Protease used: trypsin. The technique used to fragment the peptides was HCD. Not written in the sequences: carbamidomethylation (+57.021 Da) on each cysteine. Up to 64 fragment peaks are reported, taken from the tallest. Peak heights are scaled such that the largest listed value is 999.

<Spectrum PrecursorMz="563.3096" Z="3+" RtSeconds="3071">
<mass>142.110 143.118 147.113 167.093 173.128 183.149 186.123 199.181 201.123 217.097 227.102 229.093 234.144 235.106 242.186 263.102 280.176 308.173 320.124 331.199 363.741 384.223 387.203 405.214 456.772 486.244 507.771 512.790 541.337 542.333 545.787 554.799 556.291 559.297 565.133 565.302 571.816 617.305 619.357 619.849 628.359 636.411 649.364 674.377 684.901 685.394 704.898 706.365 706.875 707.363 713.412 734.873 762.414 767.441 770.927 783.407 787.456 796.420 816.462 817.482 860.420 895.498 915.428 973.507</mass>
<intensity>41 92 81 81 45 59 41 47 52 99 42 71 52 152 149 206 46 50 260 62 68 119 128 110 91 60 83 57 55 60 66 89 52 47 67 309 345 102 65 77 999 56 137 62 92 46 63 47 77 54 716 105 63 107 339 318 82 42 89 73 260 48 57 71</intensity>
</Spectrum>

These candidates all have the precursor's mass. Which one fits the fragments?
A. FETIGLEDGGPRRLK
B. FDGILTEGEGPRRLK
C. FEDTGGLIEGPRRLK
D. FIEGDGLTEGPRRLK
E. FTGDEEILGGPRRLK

Answer: B (FDGILTEGEGPRRLK). Matched b and y fragment ions: 3 for A, 10 for B, 4 for C, 3 for D and 3 for E.

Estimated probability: 99%
Matched peaks: y1 147.113 | a2 235.106 | y2-18 242.186 | b2 263.102 | b3 320.124 | y6(2+) 363.741 | y8(2+) 456.772 | y10(2+) 571.816 | y11-18(2+) 619.357 | y11-17(2+) 619.849 | y11(2+) 628.359 | y12(2+) 684.901 | y13-17(2+) 704.898 | y13(2+) 713.412 | y14(2+) 770.927